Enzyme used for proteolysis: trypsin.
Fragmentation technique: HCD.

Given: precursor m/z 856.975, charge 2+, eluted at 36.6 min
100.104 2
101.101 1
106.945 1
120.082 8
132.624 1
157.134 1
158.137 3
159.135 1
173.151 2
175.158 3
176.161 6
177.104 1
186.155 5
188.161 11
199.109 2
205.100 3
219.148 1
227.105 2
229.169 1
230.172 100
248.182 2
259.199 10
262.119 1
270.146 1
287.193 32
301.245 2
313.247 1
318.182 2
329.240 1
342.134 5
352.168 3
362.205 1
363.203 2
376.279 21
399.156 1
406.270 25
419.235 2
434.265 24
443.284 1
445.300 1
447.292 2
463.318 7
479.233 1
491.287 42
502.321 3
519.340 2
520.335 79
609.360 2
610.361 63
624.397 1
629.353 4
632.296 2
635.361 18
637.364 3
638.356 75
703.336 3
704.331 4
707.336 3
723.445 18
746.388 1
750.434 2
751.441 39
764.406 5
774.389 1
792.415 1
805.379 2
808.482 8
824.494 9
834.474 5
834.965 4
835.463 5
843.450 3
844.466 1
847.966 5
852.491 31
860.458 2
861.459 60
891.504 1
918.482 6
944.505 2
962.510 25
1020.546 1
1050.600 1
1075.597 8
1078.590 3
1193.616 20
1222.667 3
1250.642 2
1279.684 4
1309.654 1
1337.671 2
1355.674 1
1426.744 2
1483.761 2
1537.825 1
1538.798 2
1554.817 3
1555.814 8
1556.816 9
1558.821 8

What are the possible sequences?
[TMT6plex]-GFGFITPEDGSK[TMT6plex]
Confidence in the match: secure, 99%
Alternatives: none

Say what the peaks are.
imm F: 120.082
internal-FG-CO: 177.104
internal-TP: 199.109
internal-FG: 205.100
internal-PE: 227.105
intact tag: 230.172
a1+: 259.199
b1+: 287.193
internal-GFI: 318.182
internal-PED: 342.134
internal-FGF: 352.168
y1+: 376.279
internal-PEDG: 399.156
a2+: 406.270
internal-GFIT: 419.235
b2+: 434.265
y2-H2O+: 445.300
b3+: 491.287
y3-H2O+: 502.321
y3+: 520.335
a4+: 610.361
y4+: 635.361
b4+: 638.356
a5+: 723.445
b5+: 751.441
y5+: 764.406
a6+: 824.494
b6-H2O+: 834.474
y6-H2O+: 843.450
parent-H2O++: 847.966
b6+: 852.491
y6+: 861.459
y7-H2O+: 944.505
y7+: 962.510
a8+: 1050.600
y8+: 1075.597
b8+: 1078.590
b9+: 1193.616
y9+: 1222.667
b10+: 1250.642
y10+: 1279.684
b11+: 1337.671
y11+: 1426.744

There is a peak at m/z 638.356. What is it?
That peak, m/z 638.356, is b4+: the first 4 residues (GFGF), charge 1+.

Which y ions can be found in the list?
y1, y3, y4, y5, y6, y7, y8, y9, y10 and y11.